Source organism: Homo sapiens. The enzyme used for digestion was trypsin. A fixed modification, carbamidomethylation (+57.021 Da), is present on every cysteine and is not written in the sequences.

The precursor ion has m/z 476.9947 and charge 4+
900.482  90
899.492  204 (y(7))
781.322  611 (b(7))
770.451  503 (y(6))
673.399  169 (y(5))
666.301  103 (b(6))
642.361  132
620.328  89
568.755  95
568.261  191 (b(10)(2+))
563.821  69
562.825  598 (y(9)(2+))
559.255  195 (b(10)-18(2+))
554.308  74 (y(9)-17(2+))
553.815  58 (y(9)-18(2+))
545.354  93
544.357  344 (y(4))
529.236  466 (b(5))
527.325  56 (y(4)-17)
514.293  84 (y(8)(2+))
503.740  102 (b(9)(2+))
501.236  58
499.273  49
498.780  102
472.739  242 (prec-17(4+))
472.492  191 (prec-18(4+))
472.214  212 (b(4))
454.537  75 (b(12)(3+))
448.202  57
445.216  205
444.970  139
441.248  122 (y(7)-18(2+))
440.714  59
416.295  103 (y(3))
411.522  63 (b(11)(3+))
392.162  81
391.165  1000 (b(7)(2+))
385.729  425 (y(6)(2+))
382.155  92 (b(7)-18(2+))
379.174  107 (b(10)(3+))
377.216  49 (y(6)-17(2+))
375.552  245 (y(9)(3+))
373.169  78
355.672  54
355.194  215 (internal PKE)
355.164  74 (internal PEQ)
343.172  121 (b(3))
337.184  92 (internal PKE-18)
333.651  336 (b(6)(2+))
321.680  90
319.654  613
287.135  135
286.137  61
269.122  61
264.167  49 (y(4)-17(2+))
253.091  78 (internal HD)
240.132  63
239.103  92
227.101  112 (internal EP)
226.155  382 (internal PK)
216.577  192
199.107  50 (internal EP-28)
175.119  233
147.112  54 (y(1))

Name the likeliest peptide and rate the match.
RGEEGHDPKEPEQLRK
Estimated probability: 0.99
Other contenders: nothing close

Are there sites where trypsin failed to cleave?
3 missed, following R1, K9 and R15.

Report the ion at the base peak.
The peak at m/z 391.165 belongs to b(7)(2+), i.e. the first 7 residues (RGEEGHD), charge 2+.

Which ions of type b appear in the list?
b3, b4, b5, b6, b7, b9, b10, b11 and b12.